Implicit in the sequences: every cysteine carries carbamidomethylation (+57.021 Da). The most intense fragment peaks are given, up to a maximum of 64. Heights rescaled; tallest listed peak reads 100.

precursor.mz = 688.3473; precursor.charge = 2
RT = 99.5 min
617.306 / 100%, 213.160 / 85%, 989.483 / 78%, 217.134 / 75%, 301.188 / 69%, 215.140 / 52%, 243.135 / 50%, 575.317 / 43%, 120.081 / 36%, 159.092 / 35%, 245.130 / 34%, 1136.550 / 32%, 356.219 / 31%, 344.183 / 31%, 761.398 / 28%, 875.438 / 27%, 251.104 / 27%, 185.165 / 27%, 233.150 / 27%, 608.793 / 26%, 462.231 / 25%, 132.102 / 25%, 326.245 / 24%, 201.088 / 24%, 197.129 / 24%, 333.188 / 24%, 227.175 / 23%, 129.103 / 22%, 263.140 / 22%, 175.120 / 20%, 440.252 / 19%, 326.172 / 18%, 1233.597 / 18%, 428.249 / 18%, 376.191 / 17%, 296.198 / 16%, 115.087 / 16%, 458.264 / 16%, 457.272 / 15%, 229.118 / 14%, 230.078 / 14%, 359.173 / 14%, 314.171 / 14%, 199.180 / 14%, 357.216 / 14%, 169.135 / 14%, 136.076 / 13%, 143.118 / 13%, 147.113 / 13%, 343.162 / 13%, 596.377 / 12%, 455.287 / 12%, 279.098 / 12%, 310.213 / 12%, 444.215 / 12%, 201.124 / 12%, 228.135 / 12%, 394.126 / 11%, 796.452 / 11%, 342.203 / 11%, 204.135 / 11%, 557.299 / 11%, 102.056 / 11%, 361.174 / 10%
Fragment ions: 175.12 -> y1 +R; 333.19 -> y3 +SA; 462.23 -> y4 +E; 575.32 -> y5 +L; 761.40 -> y6 +W; 875.44 -> y7 +N; 989.48 -> y8 +N; 1136.55 -> y9 +F; 1233.60 -> y10 +P; 617.31 -> y10 2+; 608.79 -> y10-NH3 2+; 115.09 -> a2; 359.17 -> int(PFN); 102.06 -> immonium E; 120.08 -> immonium F; 159.09 -> immonium W
Top candidate: AAPFNNWLESAR (confidence 99%)
Molecular formula: C62H90N18O18
Calculated mass: 1374.6680 Da
Error: +8.7 ppm

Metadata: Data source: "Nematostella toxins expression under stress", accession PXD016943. Material from Nematostella vectensis was analysed. Recorded for this sample: material: whole polyps (3 females pooled); strain: North Carolina population; treatment: control (20 °C, normal conditions). enzyme=trypsin. Mass spectrometer Q Exactive, fragmentation HCD.